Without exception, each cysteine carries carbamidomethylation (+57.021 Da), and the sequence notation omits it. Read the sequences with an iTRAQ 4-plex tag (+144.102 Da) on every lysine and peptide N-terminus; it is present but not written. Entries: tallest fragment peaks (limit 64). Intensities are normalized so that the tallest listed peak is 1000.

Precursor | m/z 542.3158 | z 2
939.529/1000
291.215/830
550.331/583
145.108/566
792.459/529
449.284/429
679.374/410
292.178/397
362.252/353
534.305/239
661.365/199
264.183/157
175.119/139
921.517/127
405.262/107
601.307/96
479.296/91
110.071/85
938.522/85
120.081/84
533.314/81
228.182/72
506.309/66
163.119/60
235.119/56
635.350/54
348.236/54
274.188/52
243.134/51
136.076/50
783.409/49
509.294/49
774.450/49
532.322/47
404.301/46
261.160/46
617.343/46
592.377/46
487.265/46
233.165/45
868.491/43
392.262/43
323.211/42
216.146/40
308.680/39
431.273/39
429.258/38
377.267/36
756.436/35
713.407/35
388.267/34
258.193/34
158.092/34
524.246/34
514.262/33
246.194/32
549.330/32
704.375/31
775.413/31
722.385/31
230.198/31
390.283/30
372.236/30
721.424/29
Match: FLETSAK, 50%; alternatively FIETSAK, 50%
I/L variants: identical fragment masses.
Precursor neutral mass: 1082.617 Da
Peak labels under the best match:
y1	291.215
y2	362.252
y3	449.284
y4	550.331
y5	679.374
y6	792.459
b1	292.178
b2	405.262
b3	534.305
b4	635.350
b5	722.385
y1-17	274.188
y3-18	431.273
y4-18	532.322
y5-18	661.365
y6-18	774.450
b4-18	617.343
b5-18	704.375
b6-18	775.413
a1	264.183
a2	377.267
a3	506.309
precursor-18^2	533.314
internal LE	243.134
imm F	120.081
intact tag	145.108

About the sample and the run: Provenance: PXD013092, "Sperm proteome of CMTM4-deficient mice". Sampled organism(s): Mus musculus. The sample: material: sperm; itraq mix: Cmtm4 knockout and wild type. Proteolysis: trypsin. MS instrument: Q Exactive.